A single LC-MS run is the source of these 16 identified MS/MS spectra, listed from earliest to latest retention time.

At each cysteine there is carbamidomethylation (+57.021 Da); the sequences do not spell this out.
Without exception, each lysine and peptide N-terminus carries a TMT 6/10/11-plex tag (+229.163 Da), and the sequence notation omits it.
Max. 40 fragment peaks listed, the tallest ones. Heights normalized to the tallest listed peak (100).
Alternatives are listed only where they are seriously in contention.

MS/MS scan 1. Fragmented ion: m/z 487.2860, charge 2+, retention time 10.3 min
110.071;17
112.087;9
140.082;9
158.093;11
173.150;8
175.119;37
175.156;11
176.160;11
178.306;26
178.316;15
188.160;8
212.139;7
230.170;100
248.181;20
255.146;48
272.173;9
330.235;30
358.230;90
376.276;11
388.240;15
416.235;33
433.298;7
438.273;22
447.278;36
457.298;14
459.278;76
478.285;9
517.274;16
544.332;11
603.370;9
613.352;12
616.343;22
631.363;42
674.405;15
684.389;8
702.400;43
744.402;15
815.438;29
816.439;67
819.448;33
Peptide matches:
1. QVSSAPR (firm, 99%)
Error: +2.0 ppm; Residues the ladder does not order: none
Fragment annotation: y1 175.119; y2 272.173; y5 517.274; y6 616.343; b1 358.230; b2 457.298; b3 544.332; b4 631.363; b5 702.400; y1-NH3 158.093; y2-NH3 255.146; b4-H2O 613.352; b5-H2O 684.389; a1 330.235; a4 603.370; a5 674.405; precursor-H2O++ 478.285; Imm-R-NH3 112.087; intact tag 230.170

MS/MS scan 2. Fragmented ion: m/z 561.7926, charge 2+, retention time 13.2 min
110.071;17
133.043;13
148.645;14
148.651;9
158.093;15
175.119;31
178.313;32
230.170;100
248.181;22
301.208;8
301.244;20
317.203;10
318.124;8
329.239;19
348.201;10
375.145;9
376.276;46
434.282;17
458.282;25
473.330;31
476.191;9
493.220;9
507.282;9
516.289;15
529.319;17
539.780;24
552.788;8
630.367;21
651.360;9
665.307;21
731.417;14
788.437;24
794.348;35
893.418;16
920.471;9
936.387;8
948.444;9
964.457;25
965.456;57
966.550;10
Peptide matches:
1. VEATTGCR (firm, 99%)
Error: +0.4 ppm; Residues the ladder does not order: none
Fragment annotation: y1 175.119; y4 493.220; y6 665.307; y7 794.348; b1 329.239; b2 458.282; b3 529.319; b4 630.367; b5 731.417; b6 788.437; y1-NH3 158.093; y2-NH3 318.124; y3-NH3 375.145; y4-NH3 476.191; a1 301.244; precursor-H2O++ 552.788; Imm-C(cam) 133.043; intact tag 230.170

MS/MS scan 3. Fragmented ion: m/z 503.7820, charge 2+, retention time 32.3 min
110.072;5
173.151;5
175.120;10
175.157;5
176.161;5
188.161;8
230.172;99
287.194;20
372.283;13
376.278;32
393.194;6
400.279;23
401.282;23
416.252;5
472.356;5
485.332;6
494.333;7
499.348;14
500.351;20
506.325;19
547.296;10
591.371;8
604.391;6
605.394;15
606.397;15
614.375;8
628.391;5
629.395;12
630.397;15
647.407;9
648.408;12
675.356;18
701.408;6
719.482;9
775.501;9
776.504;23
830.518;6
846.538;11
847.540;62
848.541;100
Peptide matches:
1. AALESMR (good, 90%)
Error: +1.4 ppm; Residues the ladder does not order: A1-L3
Fragment annotation: y1 175.120; y3 393.194; b3 485.332; b4 614.375; b5 701.408; intact tag 230.172

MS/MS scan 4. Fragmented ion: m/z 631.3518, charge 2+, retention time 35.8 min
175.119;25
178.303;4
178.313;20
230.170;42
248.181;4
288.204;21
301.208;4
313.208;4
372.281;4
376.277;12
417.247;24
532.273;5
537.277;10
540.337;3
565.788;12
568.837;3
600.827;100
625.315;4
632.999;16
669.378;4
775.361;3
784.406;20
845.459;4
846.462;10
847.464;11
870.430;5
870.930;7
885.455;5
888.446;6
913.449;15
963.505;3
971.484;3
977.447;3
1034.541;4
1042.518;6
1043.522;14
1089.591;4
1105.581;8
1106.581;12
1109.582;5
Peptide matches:
1. ATLQSDIER (good, 90%)
Error: +1.1 ppm; Protein: Translation initiation factor eIF2B subunit delta (At5g38640, A0A654G655); Residues the ladder does not order: T2-S5, I7-E8
Fragment annotation: y1 175.119; y3 417.247; y4 532.273; b1 301.208; b6 845.459; intact tag 230.170

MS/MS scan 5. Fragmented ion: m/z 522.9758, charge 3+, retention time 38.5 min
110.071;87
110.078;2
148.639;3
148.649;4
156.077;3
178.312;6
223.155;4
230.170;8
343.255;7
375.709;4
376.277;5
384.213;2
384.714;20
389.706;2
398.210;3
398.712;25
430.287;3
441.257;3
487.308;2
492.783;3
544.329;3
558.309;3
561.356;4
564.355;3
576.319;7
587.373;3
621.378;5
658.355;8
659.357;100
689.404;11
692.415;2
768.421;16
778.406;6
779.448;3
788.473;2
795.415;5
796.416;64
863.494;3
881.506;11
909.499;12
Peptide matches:
1. ATSSLVSAGSTK (good, 90%)
Error: +1.6 ppm; Protein: DM2 domain-containing protein (At3g03590, A0A384LAY0); Residues the ladder does not order: A1-S4, S10-T11
Fragment annotation: y1 376.277; y3 564.355; y4 621.378; y5 692.415; y6 779.448; b4 576.319; b5 689.404; b6 788.473; b4-H2O 558.309; intact tag 230.170

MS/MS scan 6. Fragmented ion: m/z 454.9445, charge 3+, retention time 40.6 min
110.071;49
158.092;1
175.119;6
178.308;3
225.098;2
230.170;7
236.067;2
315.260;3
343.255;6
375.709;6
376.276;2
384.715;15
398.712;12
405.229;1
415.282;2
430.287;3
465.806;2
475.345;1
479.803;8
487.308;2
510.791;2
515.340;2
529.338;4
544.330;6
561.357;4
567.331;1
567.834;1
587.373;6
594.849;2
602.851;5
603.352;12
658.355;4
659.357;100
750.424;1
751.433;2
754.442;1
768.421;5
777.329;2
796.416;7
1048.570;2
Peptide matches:
1. LKEEVMR (good, 90%)
Error: +0.7 ppm; Residues the ladder does not order: K2-E3
Fragment annotation: y1 175.119; y3 405.229; y6++ 510.791; b1 343.255; b3++ 415.282; b4++ 479.803; b5++ 529.338; y1-NH3 158.092; a1 315.260; intact tag 230.170

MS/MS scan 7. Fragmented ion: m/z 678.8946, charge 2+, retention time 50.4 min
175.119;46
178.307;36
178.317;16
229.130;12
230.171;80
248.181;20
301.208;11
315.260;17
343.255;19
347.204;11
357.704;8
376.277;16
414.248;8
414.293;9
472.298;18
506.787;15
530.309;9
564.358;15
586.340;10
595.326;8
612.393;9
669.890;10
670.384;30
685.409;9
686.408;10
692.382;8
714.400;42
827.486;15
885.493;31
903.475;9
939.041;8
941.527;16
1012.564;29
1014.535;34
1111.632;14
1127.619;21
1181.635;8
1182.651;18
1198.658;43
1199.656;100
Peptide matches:
1. LENQINAVAR (firm, 99%)
Error: +1.7 ppm; Residues the ladder does not order: none
Fragment annotation: y1 175.119; y5 530.309; y8 885.493; y9 1014.535; b1 343.255; b2 472.298; b3 586.340; b4 714.400; b5 827.486; b6 941.527; b7 1012.564; b8 1111.632; y2-NH3 229.130; a1 315.260; a4 686.408; precursor-H2O++ 669.890; precursor-NH3++ 670.384; intact tag 230.171

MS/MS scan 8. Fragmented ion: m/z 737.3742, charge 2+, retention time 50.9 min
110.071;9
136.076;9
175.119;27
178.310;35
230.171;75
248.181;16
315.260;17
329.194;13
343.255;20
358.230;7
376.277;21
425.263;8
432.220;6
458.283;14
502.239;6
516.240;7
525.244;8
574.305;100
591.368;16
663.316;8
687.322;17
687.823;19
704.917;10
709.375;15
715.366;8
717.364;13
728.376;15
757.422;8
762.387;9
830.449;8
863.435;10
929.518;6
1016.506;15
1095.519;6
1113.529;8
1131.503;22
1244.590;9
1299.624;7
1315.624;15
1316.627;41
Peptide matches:
1. ICCVTYSVSR (firm, 99%)
Error: +1.3 ppm; Residues the ladder does not order: Y6-S7, V8-S9
Fragment annotation: y1 175.119; y9 1131.503; b1 343.255; b3 663.316; b4 762.387; b5 863.435; b7 1113.529; b9 1299.624; b7-H2O 1095.519; a1 315.260; precursor-H2O++ 728.376; Imm-Y 136.076; intact tag 230.171

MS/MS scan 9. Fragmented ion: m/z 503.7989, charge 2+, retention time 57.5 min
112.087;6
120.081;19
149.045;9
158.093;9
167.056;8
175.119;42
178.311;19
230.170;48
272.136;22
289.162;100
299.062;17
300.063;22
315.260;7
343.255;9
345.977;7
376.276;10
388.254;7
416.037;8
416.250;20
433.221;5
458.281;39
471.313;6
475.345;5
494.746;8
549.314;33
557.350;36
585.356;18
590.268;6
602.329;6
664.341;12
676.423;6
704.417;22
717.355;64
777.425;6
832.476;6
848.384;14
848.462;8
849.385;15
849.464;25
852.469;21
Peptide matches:
1. IDVFAGR (firm, 98%)
Error: +2.2 ppm; Protein: F5J5.14 (Q9SKV6); Residues the ladder does not order: A5-G6
Fragment annotation: y1 175.119; y5 549.314; y6 664.341; b1 343.255; b2 458.281; b3 557.350; b4 704.417; b6 832.476; y1-NH3 158.093; y4-NH3 433.221; a1 315.260; a4 676.423; Imm-R-NH3 112.087; Imm-F 120.081; intact tag 230.170

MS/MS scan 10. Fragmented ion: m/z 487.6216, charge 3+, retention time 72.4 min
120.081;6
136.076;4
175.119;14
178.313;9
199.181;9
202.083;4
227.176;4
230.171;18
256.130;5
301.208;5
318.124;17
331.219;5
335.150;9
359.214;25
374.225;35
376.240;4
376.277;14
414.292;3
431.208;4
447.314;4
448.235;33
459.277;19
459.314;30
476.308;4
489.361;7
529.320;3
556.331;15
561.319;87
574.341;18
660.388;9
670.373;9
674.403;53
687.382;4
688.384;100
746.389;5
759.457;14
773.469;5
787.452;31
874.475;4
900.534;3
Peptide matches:
1. SGISNVILICR (firm, 99%)
Error: +3.1 ppm; Protein: SEC12-like protein 2 (STL2P, Q39221); Residues the ladder does not order: S1-G2, I3-S4
Fragment annotation: y1 175.119; y2 335.150; y3 448.235; y4 561.319; y5 674.403; y6 773.469; b2 374.225; b4 574.341; b5 688.384; b6 787.452; b7 900.534; y2-NH3 318.124; y3-NH3 431.208; b4-H2O 556.331; b5-H2O 670.373; a3 459.314; a5 660.388; a6 759.457; int IL-CO 199.181; int SN 202.083; int IL 227.176; intact tag 230.171

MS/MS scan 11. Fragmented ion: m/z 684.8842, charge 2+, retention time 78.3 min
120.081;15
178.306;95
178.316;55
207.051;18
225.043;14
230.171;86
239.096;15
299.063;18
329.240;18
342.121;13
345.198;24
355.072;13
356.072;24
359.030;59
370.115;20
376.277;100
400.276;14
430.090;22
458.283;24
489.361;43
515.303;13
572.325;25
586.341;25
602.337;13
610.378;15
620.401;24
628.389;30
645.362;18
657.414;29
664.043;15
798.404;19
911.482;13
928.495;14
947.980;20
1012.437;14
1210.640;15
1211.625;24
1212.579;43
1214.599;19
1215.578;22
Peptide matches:
1. DLIDFCK (good, 95%)
Error: +1.0 ppm; Residues the ladder does not order: D4-C6
Fragment annotation: y1 376.277; y4 798.404; y5 911.482; b1 345.198; b2 458.283; Imm-F 120.081; intact tag 230.171

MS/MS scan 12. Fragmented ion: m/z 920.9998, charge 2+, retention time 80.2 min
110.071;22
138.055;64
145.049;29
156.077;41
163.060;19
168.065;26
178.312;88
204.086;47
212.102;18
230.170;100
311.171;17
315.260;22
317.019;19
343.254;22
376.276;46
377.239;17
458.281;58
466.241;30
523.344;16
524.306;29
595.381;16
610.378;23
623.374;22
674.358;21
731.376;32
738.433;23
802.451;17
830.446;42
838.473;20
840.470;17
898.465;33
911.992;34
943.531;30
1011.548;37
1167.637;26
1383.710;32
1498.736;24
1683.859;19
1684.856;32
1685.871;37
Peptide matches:
1. IDSEGVLCGASFK (firm, 99%)
Error: +2.4 ppm; Residues the ladder does not order: S3-E4, G9-A10
Fragment annotation: y1 376.276; y2 523.344; y3 610.378; y5 738.433; y6 898.465; y7 1011.548; y9 1167.637; y11 1383.710; y12 1498.736; b1 343.254; b2 458.281; b4 674.358; b5 731.376; b6 830.446; b7 943.531; a1 315.260; a6 802.451; precursor-H2O++ 911.992; intact tag 230.170

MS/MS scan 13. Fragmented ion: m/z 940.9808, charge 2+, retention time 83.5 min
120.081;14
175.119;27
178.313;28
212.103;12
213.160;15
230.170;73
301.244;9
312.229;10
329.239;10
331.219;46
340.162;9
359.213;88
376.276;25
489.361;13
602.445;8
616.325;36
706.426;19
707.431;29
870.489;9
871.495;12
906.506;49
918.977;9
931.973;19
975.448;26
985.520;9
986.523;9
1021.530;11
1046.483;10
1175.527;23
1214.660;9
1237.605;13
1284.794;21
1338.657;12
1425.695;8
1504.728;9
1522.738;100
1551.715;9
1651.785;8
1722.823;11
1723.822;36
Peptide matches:
1. EPSTSEDAEFASILR (firm, 99%)
Error: +5.5 ppm; Residues the ladder does not order: S5-E6, F10-L14
Fragment annotation: y1 175.119; y6 706.426; y8 906.506; y9 1021.530; y11 1237.605; y12 1338.657; y13 1425.695; y14 1522.738; b1 359.213; b7 975.448; b8 1046.483; b9 1175.527; y14-H2O 1504.728; a1 331.219; precursor-H2O++ 931.973; Imm-F 120.081; intact tag 230.170

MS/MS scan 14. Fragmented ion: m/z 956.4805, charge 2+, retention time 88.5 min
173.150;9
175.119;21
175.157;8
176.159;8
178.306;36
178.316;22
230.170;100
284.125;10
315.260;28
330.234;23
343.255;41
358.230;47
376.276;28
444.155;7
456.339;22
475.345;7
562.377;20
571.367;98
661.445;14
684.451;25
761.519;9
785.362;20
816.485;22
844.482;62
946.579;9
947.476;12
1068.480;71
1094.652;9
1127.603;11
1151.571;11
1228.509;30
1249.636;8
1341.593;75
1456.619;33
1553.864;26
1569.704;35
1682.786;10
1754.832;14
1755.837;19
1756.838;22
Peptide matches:
1. LLDLCPGECSLYSR (firm, 99%)
Error: +1.6 ppm; Residues the ladder does not order: P6-E8, C9-S13
Fragment annotation: y1 175.119; y6 785.362; y9 1068.480; y10 1228.509; y11 1341.593; y12 1456.619; y13 1569.704; b1 343.255; b2 456.339; b3 571.367; b4 684.451; b5 844.482; b8 1127.603; a1 315.260; a5 816.485; precursor-H2O++ 947.476; int PGE 284.125; int CPGE 444.155; intact tag 230.170
Likely also present: QPFSQFGEVVSVK [z=2] - y1 376.276; y2 475.345; y3 562.377; y4 661.445; y7 946.579; b9 1249.636

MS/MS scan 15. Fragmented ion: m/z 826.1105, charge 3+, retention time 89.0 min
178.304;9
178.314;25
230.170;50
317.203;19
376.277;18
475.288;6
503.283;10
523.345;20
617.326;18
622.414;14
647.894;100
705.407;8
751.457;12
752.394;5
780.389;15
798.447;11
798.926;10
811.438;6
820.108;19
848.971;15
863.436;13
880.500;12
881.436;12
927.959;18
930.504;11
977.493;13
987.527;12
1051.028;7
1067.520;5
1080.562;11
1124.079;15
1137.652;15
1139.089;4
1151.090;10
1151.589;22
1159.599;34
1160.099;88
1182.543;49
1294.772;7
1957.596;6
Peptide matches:
1. SWNYTWDGKEEVFK (firm, 99%)
Error: +2.2 ppm; Protein: Bet v I/Major latex protein domain-containing protein (At4g23680, A0A178V4S8); Residues the ladder does not order: G8-K9
Fragment annotation: y1 376.277; y2 523.345; y3 622.414; y4 751.457; y5 880.500; y7 1294.772; y7++ 647.894; y8++ 705.407; y9++ 798.447; y10++ 848.971; y11++ 930.504; y12++ 987.527; y13++ 1080.562; b1 317.203; b2 503.283; b3 617.326; b4 780.389; b5 881.436; b6 1067.520; b7 1182.543; b10++ 863.436; b11++ 927.959; b12++ 977.493; b13++ 1051.028; a2 475.288; a4 752.394; precursor-H2O+++ 820.108; intact tag 230.170

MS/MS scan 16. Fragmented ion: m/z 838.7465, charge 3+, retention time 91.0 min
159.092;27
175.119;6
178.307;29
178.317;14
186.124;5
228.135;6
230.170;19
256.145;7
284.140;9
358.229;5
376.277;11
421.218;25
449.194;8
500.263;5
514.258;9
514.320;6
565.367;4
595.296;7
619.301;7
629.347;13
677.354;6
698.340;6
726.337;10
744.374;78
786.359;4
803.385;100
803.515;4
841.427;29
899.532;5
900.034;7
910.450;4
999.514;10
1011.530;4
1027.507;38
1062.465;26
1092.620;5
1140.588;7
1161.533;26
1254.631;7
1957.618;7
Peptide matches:
1. QGVDDPWLNVVGSDPSGLGCGR (firm, 99%)
Error: +0.2 ppm; Residues the ladder does not order: G2-V3, G12-D14, P15-S16, G17-L18, G19-G21
Fragment annotation: y1 175.119; y4 449.194; y6 619.301; y8 803.385; y11 1062.465; y12 1161.533; b1 358.229; b3 514.320; b4 629.347; b5 744.374; b6 841.427; b7 1027.507; b8 1140.588; b9 1254.631; y8-NH3 786.359; a7 999.514; int LN 228.135; int PW-CO 256.145; int PW 284.140; Imm-W 159.092; intact tag 230.170

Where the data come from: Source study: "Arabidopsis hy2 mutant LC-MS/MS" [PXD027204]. Sample organism: Arabidopsis thaliana. Experimental condition: strain: Col-4; material: seedlings; genotype: wild type; medium: half-strength Murashige and Skoog, 1% sucrose, agar; fraction: 5. Digestion enzyme: trypsin. Data were collected with HCD fragmentation on Orbitrap Fusion Lumos.